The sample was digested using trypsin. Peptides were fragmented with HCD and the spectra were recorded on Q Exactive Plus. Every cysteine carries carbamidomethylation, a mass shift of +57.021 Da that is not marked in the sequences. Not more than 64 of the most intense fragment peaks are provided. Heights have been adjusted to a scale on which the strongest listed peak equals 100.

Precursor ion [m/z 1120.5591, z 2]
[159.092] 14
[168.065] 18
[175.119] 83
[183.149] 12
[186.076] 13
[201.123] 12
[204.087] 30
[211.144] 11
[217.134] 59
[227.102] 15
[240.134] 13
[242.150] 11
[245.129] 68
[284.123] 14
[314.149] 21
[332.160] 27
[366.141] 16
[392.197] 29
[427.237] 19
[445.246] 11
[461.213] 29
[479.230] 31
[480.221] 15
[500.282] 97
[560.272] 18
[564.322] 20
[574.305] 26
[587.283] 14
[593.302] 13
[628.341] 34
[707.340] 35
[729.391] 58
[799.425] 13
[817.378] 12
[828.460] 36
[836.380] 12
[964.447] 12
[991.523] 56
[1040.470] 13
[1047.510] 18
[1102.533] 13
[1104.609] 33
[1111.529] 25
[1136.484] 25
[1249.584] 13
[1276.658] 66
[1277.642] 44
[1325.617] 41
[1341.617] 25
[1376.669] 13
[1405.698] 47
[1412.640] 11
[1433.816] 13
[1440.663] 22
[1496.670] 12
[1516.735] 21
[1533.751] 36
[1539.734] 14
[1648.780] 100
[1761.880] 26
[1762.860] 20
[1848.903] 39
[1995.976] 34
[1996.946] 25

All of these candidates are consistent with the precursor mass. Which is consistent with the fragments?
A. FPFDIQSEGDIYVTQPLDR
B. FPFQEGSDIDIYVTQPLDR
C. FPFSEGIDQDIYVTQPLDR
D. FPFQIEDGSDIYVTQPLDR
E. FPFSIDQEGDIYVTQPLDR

Choice E (FPFSIDQEGDIYVTQPLDR).

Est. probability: 99%
Fragment matches: 175.119 (y(1)), 183.149 (internal PL-CO), 201.123 (internal SI), 211.144 (internal PL), 217.134 (a(2)), 245.129 (b(2)), 314.149 (internal PFS-H2O), 332.160 (internal PFS), 392.197 (b(3)), 445.246 (internal PFSI), 461.213 (b(4)-H2O), 479.230 (b(4)), 500.282 (y(4)), 560.272 (internal PFSID), 574.305 (b(5)-H2O), 628.341 (y(5)), 707.340 (b(6)), 729.391 (y(6)), 817.378 (b(7)-H2O), 828.460 (y(7)), 964.447 (b(8)), 991.523 (y(8)), 1104.609 (y(9)), 1111.529 (parent-H2O++), 1136.484 (b(10)), 1249.584 (b(11)), 1276.658 (y(11)), 1405.698 (y(12)), 1412.640 (b(12)), 1516.735 (y(13)-NH3), 1533.751 (y(13)), 1648.780 (y(14)), 1761.880 (y(15)), 1848.903 (y(16)), 1995.976 (y(17))